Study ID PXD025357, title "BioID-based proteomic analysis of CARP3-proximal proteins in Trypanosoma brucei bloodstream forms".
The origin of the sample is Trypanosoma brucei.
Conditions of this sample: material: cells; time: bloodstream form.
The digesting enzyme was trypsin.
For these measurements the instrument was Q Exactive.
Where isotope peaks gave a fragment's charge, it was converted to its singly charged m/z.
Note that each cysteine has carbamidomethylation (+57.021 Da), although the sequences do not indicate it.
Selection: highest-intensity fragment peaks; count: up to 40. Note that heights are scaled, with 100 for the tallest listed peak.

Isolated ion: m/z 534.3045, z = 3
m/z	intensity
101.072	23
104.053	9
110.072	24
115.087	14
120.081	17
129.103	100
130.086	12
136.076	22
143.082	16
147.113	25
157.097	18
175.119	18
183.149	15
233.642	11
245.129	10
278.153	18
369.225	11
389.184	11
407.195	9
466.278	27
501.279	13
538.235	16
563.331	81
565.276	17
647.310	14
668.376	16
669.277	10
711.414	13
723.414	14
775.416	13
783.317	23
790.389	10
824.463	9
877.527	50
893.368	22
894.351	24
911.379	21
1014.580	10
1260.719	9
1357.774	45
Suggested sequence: AATPFVHPLQVHGVK
Conf.: 90%
Formula: C75H117N21O18
Monoisotopic mass: 1599.8885 Da
Mass error: +1.9 ppm
Protein: Paraflagellar rod component, putative (Tb11.01.5100, Q382I7)
Residues the ladder does not order: F5-V6, P8-V14
Fragment assignments: immonium Q = 101.072, immonium H = 110.072, a2+ = 115.087, immonium F = 120.081, y1-H2O+ = 129.103, y1-NH3+ = 130.086, b2+ = 143.082, y1+ = 147.113, y8+ = 877.527, y9+ = 1014.580, y11+ = 1260.719, y12+ = 1357.774